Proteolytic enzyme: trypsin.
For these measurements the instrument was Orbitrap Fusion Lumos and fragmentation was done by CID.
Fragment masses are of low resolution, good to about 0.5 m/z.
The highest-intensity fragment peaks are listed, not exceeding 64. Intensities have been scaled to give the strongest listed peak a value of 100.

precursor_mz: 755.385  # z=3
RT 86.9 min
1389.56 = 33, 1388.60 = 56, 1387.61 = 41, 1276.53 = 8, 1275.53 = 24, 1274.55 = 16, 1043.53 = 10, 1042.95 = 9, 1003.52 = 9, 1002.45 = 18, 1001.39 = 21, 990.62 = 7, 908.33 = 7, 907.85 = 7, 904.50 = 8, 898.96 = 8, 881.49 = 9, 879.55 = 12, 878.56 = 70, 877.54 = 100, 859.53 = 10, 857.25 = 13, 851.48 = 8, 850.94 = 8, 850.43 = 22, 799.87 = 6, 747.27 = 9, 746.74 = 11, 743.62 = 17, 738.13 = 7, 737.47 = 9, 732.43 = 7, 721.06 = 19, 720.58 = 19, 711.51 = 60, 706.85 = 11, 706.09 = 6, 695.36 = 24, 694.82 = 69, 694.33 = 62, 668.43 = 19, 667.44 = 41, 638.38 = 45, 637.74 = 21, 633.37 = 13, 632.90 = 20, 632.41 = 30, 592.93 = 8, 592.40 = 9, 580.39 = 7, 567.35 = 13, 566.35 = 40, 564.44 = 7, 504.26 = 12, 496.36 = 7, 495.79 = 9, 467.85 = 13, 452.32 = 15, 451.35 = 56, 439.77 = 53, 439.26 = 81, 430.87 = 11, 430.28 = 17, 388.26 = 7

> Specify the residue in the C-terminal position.
Lysine, symbol K.

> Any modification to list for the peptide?
Yes: carbamidomethylation on C1, carbamidomethylation on C10 and a TMTpro tag on K17.

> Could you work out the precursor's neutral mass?
2263.133 Da, from (m/z − 1.00728) × 3.

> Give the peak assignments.
y5 (877.54); y5^2 (439.26); y5 M+1 (878.56); b12^2 (694.33); y1 (451.35); y3 (667.44); b12 (1387.61); y2 (566.35); y8^2 (632.41); b11^2 (637.74); b9 (1001.39); y3 M+1 (668.43); b11 (1274.55); y1 M+1 (452.32); y2 M+1 (567.35); b4 (504.26); y16-H2O^2 (1043.53); y5-H2O (859.53); y13^2 (881.49); y6^2 (495.79); y6 (990.62); b14^2 (799.87)

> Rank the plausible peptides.
C(cam)VEDPETGLC(cam)LLPLTDK(tmtpro)
Est. probability: 0.99
Competing matches: none

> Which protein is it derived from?
Plectin (PLEC, Q15149), residues 3008 to 3024.